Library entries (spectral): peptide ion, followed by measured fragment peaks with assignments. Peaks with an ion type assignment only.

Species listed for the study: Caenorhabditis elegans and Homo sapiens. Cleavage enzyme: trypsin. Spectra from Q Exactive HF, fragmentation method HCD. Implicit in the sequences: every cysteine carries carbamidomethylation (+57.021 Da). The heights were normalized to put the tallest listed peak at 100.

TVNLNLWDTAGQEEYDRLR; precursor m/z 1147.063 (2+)
2118.984|11 [b18]
1621.712|22 [y13-NH3]
1435.647|22 [y12-NH3]
1337.630|46 [y11]
1320.625|27 [y11-NH3]
1319.628|12 [y11-H2O]
1138.560|58 [precursor-NH3²⁺]
1138.067|34 [precursor-H2O²⁺]
841.449|13 [b7]
834.406|10 [y6-NH3]
722.397|17 [y5]
669.324|100 [y11²⁺]
655.371|20 [b6]
638.355|13 [b6-NH3]
637.364|11 [b6-H2O]
444.301|71 [y3]
428.249|11 [b4]
427.276|11 [y3-NH3]
400.253|11 [a4]
315.164|37 [b3]
288.201|11 [y2]
228.133|24 [internal NL]
201.122|19 [b2]
200.139|14 [internal NL-CO]
175.118|48 [y1]
173.128|20 [a2]
Confidence: high